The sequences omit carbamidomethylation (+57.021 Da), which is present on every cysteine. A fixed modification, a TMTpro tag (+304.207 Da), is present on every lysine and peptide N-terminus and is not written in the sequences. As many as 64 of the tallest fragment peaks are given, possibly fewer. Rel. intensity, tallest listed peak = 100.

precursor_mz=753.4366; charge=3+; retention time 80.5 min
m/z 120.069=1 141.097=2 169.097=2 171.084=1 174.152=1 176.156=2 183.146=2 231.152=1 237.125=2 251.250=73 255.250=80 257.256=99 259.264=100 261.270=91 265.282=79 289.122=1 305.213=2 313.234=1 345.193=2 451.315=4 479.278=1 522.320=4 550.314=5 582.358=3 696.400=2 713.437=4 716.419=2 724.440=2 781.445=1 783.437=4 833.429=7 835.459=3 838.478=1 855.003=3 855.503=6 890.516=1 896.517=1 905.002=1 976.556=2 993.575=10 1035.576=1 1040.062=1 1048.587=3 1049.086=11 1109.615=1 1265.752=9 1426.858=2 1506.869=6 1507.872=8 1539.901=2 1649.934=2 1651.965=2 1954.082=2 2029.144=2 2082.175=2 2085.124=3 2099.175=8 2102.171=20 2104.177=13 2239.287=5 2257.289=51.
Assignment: SSAPADKPLSNMK
Match probability: 0.90
Modified residues: only the fixed ones
Formula: C80[13C]21H171N19[15N]6O29S
Calculated monoisotopic mass: 2257.2922 Da
Mass error: -1.9 ppm
Matched intensity: 8%
Precursor neutral mass: 2257.288 Da
Peptide ends: one end was not made by the enzyme
Residues whose order the peaks leave open: S1-S2, P4-D6
Fragment annotation: 305.213: whole tag, 451.315: y1, 479.278: b2, 522.320: a3, 550.314: b3, 582.358: y2, 696.400: y3, 713.437: y7²⁺, 783.437: y4, 833.429: b6, 855.003: y10²⁺, 855.503: y10²⁺ 13C, 890.516: y11²⁺, 896.517: y5, 976.556: y6-NH3, 993.575: y6

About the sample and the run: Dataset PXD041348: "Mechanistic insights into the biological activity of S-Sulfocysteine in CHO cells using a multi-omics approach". The sample was prepared from Cricetulus griseus. The sample: run type: fraction series; strain: CHO-K1 GS; material: cells; extract: tryptic peptides, high pH reversed-phase fraction; fraction: fraction 4. The proteins had been digested by trypsin. MS instrument: timsTOF Pro.